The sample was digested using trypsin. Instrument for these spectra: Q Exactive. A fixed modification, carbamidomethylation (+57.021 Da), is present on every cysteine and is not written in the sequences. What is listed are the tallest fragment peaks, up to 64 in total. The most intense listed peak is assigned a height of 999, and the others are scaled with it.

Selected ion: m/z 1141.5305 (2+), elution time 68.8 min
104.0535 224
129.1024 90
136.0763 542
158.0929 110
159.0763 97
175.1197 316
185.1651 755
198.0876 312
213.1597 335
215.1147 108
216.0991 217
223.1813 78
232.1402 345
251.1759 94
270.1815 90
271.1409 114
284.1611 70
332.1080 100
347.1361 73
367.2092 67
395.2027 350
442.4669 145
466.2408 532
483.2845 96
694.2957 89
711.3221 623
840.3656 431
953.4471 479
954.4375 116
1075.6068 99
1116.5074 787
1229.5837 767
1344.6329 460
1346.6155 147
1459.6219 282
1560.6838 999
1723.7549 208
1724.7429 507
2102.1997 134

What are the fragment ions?
- y1 +R, 175.12
- y2 +G, 232.14
- y3 +Y, 395.20
- y4 +A, 466.24
- y6 +NM, 711.32
- y7 +E, 840.37
- y8 +L, 953.45
- y9 +Y, 1116.51
- y10 +L, 1229.58
- y11 +D, 1344.63
- y13 +TD, 1560.68
- y14 +Y, 1723.75
- b2 +VL, 213.16
- b3 +G, 270.18
- y1-NH3, 158.09
- y2-NH3, 215.11
- y6-NH3, 694.30
- a2, 185.17
- int GT, 159.08
- int GTG-H2O, 198.09
- int GTG, 216.10
- int TDD, 332.11
- int GTGM, 347.14
- imm. M, 104.05
- imm. Y, 136.08

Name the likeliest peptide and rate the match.
VLGTGMYTDDLYLENMAYGR
Reliability: very high, 99%

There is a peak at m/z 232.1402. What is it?
Identity of m/z 232.1402: y2 - the last 2 residues (GR), charge 1+.